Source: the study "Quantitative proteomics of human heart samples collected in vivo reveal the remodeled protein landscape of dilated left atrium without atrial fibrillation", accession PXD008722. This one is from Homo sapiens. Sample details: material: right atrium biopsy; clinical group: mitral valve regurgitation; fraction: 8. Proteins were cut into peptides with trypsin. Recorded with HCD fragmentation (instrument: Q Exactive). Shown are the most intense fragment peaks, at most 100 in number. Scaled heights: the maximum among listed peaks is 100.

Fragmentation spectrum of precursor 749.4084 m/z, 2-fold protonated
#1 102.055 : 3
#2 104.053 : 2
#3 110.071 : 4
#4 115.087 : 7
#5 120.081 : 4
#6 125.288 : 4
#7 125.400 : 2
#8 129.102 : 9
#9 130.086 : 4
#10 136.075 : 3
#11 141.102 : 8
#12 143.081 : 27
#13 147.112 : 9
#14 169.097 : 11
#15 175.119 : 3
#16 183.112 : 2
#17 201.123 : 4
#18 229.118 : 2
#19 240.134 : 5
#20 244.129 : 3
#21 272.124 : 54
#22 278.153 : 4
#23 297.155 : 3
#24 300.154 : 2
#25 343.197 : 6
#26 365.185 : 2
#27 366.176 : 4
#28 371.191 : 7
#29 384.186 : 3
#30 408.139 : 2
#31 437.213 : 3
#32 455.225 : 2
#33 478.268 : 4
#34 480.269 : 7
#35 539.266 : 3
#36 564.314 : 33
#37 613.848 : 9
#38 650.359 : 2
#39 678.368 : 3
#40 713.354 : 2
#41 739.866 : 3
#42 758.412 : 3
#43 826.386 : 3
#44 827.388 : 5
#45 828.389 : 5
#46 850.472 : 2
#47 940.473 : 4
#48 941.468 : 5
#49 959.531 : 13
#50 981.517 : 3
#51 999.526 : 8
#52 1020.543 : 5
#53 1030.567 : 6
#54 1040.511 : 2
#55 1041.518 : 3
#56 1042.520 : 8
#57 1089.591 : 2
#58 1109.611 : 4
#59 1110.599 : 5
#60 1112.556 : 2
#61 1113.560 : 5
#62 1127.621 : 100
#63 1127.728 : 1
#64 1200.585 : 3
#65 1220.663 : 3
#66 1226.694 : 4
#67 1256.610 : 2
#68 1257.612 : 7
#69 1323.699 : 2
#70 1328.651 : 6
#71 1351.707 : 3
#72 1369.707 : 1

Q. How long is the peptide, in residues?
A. Its length is 14 residues.

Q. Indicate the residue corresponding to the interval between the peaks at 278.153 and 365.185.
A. The observed gap, 87.032, agrees with the residue mass of serine (S), 87.032.

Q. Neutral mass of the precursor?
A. Neutral mass: 1496.802 Da; formula: (m/z − 1.00728) × 2.

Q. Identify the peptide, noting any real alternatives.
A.
#1 AAEVPAPIRDLSMK | very high

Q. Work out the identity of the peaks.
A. y1+ (147.112) | y2+ (278.153) | y3+ (365.185) | y4+ (478.268) | y8+ (959.531) | y8++ (480.269) | y9+ (1030.567) | y10+ (1127.621) | y10++ (564.314) | y11+ (1226.694) | y11++ (613.848) | y12++ (678.368) | b2+ (143.081) | b3+ (272.124) | b4+ (371.191) | b10+ (1020.543) | b12+ (1220.663) | b13+ (1351.707) | y1-H2O+ (129.102) | y1-NH3+ (130.086) | y10-H2O+ (1109.611) | y10-NH3+ (1110.599) | a2+ (115.087) | a3+ (244.129) | a4+ (343.197) | a13+ (1323.699) | internal PA-CO (141.102) | internal PA (169.097) | internal LS-H2O (183.112) | internal LS (201.123) | internal EV (229.118) | internal AEV (300.154) | internal PAPIRD (650.359) | E immonium (102.055) | M immonium (104.053)

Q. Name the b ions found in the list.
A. b2, b3, b4, b10, b12 and b13.

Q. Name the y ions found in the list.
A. y1, y2, y3, y4, y8, y9, y10, y11 and y12.

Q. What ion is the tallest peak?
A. m/z 1127.621 = y10+; the last 10 residues (PAPIRDLSMK), charge 1+.

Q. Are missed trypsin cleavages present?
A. It contains 1, located after R9.